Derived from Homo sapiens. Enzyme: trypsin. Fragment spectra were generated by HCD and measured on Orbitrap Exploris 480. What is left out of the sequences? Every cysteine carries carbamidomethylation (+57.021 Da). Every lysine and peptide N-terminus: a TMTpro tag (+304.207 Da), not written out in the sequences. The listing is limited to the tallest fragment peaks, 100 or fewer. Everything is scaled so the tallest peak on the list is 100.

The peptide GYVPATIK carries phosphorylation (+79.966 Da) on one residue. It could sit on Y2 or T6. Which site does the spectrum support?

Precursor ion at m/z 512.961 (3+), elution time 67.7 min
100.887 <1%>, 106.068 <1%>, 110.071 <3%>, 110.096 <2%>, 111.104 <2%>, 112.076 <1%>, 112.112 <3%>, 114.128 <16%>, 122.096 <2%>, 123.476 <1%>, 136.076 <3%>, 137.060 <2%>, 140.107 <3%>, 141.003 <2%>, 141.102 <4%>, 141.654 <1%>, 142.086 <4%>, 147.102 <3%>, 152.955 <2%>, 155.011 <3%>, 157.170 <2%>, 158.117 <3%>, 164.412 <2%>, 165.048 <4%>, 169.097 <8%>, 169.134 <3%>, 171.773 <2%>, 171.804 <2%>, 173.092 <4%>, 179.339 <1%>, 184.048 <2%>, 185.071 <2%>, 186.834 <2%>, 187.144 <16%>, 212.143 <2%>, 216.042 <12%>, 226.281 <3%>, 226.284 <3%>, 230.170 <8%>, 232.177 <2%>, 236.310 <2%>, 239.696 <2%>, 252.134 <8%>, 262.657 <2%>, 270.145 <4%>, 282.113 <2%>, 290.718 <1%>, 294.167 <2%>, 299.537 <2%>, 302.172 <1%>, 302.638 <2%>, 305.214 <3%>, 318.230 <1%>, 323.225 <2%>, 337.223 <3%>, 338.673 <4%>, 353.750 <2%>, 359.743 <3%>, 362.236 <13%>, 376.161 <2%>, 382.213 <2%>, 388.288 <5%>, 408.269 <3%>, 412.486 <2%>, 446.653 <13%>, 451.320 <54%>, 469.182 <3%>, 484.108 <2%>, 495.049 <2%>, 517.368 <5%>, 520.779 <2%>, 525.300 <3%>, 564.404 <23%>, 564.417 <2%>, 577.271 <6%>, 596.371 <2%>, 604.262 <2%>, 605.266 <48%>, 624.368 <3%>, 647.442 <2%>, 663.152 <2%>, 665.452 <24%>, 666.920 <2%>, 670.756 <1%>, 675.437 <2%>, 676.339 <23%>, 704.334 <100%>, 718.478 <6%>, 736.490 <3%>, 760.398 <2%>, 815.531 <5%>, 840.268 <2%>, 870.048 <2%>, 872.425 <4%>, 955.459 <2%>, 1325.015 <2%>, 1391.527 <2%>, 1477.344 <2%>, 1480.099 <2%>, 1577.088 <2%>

Y2 is the modified position, so the peptide reads GY[+79.9663]VPATIK. The signal assigned to b2 at 605.266, y3 at 665.452 and b3 at 704.334 is compatible with Y2 and not with T6.

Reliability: 99%
What each peak is:
136.076,imm. Y
141.102,internal PA-CO
169.097,internal PA
173.092,internal AT
216.042,imm. Y(ph)
252.134,internal PAT-H2O
270.145,internal PAT
305.214,whole tag
359.743,y4-H2O++
362.236,b1
408.269,y5-H2O++
451.320,y1
564.404,y2
577.271,a2
605.266,b2
647.442,y3-H2O
665.452,y3
676.339,a3
704.334,b3
718.478,y4-H2O
736.490,y4
815.531,y5-H2O
872.425,b5
955.459,b6-H2O